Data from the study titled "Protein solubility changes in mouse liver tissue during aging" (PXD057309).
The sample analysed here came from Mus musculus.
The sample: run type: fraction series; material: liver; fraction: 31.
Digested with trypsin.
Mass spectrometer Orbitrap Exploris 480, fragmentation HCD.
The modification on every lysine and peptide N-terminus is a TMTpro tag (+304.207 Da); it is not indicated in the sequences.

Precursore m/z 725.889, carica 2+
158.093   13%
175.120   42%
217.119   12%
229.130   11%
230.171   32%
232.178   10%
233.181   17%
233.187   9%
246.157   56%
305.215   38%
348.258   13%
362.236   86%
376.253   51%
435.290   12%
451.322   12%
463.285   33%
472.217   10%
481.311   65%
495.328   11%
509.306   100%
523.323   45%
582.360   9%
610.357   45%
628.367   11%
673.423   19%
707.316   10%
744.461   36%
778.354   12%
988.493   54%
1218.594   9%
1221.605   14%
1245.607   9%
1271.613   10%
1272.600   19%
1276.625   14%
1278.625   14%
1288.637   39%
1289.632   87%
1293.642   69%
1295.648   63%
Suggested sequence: GTPLAMSNEAR
Probability correct: 99%
Mods: only the fixed ones
Molecular formula: C54[13C]7H104N16[15N]2O20S
Calculated mass: 1449.7571 Da
Intensity explained: 35%
Bonds covered: 6 of 10
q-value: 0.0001
Precursor neutral mass: 1449.763 Da
Residues whose order the peaks leave open: P3-L4, M6-E9
Interpreted peaks: 158.09 y1-NH3+, 175.12 y1+, 229.13 y2-NH3+, 246.16 y2+, 305.22 tag ion, 362.24 b1+, 435.29 a2+, 463.29 b2+, 472.22 y4-NH3+, 673.42 b4+, 707.32 y6+, 744.46 b5+, 778.35 y7+, 988.49 y9+